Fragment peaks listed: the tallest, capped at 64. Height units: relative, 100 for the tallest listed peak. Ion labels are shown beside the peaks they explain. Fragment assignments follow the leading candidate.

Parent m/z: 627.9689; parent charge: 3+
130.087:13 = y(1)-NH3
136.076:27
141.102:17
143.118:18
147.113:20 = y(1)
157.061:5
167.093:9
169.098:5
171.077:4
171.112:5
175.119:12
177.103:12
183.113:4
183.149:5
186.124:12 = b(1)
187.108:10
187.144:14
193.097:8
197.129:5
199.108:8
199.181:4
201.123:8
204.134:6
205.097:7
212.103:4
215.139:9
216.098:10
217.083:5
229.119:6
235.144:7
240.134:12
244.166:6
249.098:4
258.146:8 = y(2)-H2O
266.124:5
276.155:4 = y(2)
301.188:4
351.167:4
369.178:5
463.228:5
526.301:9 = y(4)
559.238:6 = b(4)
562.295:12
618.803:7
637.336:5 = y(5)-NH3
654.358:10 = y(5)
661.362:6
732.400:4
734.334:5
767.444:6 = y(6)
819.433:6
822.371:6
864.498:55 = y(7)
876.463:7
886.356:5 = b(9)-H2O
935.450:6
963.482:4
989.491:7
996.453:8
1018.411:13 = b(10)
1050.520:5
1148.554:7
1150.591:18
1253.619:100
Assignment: (cam)-KDEESGGGSNPLQHLEK (75%); K(cam)DEESGGGSNPLQHLEK (15%)
Same sequence; the site is what is uncertain.
Protein match: Coatomer subunit gamma-1 (Copg1, Q9QZE5)
Position in protein: 8-24

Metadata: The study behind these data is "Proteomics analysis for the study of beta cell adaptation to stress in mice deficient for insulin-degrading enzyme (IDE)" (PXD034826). Sample: Mus musculus. Experimental condition: strain: NOD; material: pancreatic islets. The enzyme used for digestion was trypsin. The instrument in this experiment was timsTOF. Multiply charged fragments may be listed at their singly charged m/z, since the data were charge-deconvoluted.